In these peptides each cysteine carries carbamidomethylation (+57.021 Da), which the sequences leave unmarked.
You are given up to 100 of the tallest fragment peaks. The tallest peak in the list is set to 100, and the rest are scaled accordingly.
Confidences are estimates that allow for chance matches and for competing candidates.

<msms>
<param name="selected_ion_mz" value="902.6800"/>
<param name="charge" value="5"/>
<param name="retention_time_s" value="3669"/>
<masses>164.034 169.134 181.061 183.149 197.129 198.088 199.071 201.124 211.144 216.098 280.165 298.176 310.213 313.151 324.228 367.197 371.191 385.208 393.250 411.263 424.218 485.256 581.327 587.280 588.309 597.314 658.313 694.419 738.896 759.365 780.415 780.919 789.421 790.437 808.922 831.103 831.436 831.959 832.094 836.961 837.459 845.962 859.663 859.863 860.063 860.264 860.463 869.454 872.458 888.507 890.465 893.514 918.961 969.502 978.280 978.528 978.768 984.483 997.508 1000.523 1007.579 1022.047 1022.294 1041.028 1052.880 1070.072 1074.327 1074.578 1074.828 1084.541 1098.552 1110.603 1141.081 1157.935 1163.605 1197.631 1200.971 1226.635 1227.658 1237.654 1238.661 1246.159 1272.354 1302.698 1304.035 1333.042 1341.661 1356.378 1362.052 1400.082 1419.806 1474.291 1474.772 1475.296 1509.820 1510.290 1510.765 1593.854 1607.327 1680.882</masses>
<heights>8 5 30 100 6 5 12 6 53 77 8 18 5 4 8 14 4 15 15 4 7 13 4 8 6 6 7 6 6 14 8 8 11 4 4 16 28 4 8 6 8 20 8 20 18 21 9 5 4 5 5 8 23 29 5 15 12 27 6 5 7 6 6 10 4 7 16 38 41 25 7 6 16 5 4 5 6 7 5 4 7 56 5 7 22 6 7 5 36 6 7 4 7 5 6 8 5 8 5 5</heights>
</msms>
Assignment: SQPISSPVILQFGHAETLLPLLSLMGYFKDKEPLTAYNYK, almost certain, 99%
Modifications: none | Formula: C211H326N48O59S | Theoretical neutral mass: 4508.3705 Da | Matched intensity: 52% | Bonds covered: 29 of 39 | Protein match: Multiple inositol polyphosphate phosphatase 1 (MINPP1, Q9UNW1) | Precursor neutral mass: 4508.364 Da | Residues whose order the peaks leave open: P7-V8, L10-H14, E16-L18, F28-K29, N38-K40
Annotation:
198.088: b2-H2O
199.071: b2-NH3
216.098: b2
280.165: internal-PIS-H2O
298.176: internal-PIS
310.213: internal-PVI
313.151: b3
324.228: internal-LLP
371.191: internal-SSPV
385.208: internal-PISS
411.263: internal-PLLS
424.218: y3
485.256: y8(2+)
581.327: internal-PISSPV
587.280: y4
658.313: y5
759.365: y6
808.922: y13(2+)
831.103: y21(3+)
831.436: y21(3+)+i
859.663: y38(5+)
859.863: y38(5+)+i
860.063: y38(5+)+2i
860.264: y38(5+)+3i
872.458: y7
890.465: y14(2+)
918.961: y15(2+)
969.502: y8
984.483: y16(2+)
1041.028: y17(2+)
1084.541: y18(2+)
1098.552: y9
1141.081: y19(2+)
1197.631: y20(2+)
1200.971: y31(3+)
1226.635: y10
1237.654: y21-NH3(2+)
1238.661: y32(3+)
1246.159: y21(2+)
1302.698: y22(2+)
1304.035: y34(3+)
1333.042: y35(3+)
1341.661: y11
1362.052: y36(3+)
1474.291: y25(2+)
1474.772: y39(3+)
1509.820: y26(2+)

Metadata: The sample was prepared from Homo sapiens. The proteins were cleaved with trypsin. The peptide ions were fragmented by HCD.